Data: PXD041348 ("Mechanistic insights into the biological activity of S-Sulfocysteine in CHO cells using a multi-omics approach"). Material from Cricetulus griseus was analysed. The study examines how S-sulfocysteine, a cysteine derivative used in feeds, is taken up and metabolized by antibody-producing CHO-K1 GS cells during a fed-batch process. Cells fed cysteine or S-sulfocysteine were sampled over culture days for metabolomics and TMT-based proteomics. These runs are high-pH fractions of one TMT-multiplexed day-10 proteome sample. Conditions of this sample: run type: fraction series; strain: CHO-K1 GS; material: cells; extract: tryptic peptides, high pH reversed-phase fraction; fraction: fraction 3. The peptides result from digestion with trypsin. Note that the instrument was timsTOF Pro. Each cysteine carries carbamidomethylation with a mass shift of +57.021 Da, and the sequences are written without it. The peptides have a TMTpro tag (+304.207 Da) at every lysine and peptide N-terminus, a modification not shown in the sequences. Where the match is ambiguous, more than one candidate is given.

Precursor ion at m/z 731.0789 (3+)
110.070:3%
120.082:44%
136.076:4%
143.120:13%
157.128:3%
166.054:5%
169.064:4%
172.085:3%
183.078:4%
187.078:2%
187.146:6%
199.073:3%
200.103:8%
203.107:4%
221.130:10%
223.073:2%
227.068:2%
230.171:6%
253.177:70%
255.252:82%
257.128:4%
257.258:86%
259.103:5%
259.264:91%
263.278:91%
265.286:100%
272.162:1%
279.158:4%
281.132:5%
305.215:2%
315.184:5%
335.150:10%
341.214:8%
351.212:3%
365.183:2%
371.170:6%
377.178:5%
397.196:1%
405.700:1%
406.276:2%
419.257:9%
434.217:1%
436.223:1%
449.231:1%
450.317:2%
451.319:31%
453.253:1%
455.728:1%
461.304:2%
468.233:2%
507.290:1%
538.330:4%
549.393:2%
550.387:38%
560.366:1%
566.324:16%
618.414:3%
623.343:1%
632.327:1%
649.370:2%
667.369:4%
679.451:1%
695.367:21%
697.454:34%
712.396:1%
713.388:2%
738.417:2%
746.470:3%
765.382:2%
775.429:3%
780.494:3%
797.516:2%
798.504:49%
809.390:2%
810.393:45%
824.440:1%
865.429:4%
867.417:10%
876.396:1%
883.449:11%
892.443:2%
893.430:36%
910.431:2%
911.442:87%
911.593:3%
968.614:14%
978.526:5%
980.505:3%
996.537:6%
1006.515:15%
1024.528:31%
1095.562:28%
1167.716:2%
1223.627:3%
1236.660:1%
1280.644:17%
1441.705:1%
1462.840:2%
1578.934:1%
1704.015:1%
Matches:
1) NFEDTIAQGITFVK: 99%
PTMs: only the fixed ones | Error: -1.5 ppm | Measured neutral mass: 2190.215 Da | Stretches of unproven order: none
Identified fragments:
ion	m/z
b5	911.442
y4	798.504
b4	810.393
imm F	120.082
y2	550.387
b5-H2O	893.430
y3	697.454
y1	451.319
b6	1024.528
b7	1095.562
b3	695.367
b9	1280.644
b2	566.324
b6-H2O	1006.515
y6	968.614
a5	883.449
b1	419.257
internal AQ	200.103
a6	996.537
a3	667.369
a2	538.330
y5	911.593
y4-H2O	780.494
b8	1223.627
y8	1167.716
tag ion	305.215
internal GIT	272.162